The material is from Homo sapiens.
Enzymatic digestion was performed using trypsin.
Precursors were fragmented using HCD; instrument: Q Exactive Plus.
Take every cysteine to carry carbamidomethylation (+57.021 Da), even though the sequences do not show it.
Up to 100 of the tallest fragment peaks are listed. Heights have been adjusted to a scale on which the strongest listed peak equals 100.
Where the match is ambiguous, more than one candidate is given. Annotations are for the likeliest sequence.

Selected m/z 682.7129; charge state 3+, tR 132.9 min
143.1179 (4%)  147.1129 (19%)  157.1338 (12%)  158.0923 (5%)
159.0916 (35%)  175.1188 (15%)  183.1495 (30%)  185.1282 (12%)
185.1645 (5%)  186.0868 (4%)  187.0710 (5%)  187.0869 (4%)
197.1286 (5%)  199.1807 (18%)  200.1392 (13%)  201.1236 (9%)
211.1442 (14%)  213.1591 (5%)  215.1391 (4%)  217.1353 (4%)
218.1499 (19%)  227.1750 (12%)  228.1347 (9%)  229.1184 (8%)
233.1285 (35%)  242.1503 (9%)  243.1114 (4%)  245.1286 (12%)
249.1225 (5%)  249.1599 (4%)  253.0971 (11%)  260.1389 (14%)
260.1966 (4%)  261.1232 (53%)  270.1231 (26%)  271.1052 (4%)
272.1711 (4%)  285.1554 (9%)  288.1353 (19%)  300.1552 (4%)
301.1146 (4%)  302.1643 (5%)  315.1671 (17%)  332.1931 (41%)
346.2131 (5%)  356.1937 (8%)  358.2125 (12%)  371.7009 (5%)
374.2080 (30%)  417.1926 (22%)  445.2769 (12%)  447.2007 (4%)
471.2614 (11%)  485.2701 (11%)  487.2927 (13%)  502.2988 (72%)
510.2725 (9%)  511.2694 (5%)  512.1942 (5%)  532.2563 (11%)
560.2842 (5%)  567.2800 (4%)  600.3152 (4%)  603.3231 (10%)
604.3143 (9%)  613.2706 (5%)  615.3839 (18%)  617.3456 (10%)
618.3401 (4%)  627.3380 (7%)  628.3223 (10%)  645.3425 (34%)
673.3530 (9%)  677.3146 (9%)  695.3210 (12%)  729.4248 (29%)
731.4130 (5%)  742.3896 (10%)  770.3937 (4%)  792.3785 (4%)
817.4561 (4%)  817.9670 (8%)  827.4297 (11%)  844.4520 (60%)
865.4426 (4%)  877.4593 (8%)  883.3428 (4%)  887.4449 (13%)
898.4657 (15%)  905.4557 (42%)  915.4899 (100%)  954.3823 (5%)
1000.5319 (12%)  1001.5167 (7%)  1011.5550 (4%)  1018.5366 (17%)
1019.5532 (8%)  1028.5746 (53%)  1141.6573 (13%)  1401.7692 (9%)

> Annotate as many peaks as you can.
y1 +K 147.1129 | y2 +A 218.1499 | y3 +N 332.1931 | y4 +L 445.2769 | y5 +G 502.2988 | y6 +L 615.3839 | y7 +N 729.4248 | y8 +D 844.4520 | y9 +A 915.4899 | y10 +L 1028.5746 | y11 +I 1141.6573 | y13 +PY 1401.7692 | b2 +WT 288.1353 | b4 +FP 532.2563 | b5 +I 645.3425 | b6 +P 742.3896 | b7 +Y 905.4557 | b8 +I 1018.5366 | y2-H2O 200.1392 | y2-NH3 201.1236 | y3-NH3 315.1671 | y5-NH3 485.2701 | y8-NH3 827.4297 | y9-NH3 898.4657 | y10-NH3 1011.5550 | b2-H2O 270.1231 | b3-H2O 417.1926 | b7-H2O 887.4449 | b8-H2O 1000.5319 | a2 260.1389 | a5 617.3456 | a7 877.4593 | internal LA-CO 157.1338 | internal NA-CO 158.0923 | internal PI-CO 183.1495 | internal LA 185.1282 | internal NA 186.0868 | internal AD 187.0710 | internal IL-CO 199.1807 | internal PI 211.1442 | internal FP-CO 217.1353 | internal IL 227.1750 | internal NL 228.1347 | internal PY-CO 233.1285 | internal FP 245.1286 | internal TF 249.1225 | internal PY 261.1232 | internal NLG 285.1554 | internal LAD 300.1552 | internal ADN 301.1146 | internal GLNA 356.1937 | internal FPI 358.2125 | internal IPY 374.2080 | internal PIPY 471.2614 | internal IPYI 487.2927 | internal PYILAD 673.3530 | Imm-W 159.0916

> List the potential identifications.
WTFPIPYILADNLGLNAK
Chance of being right: 0.99
Not ruled out: none found

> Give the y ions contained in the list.
y1, y2, y3, y4, y5, y6, y7, y8, y9, y10, y11 and y13.

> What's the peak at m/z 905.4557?
m/z 905.4557 is labelled b7, which refers to the first 7 residues (WTFPIPY), charge 1+.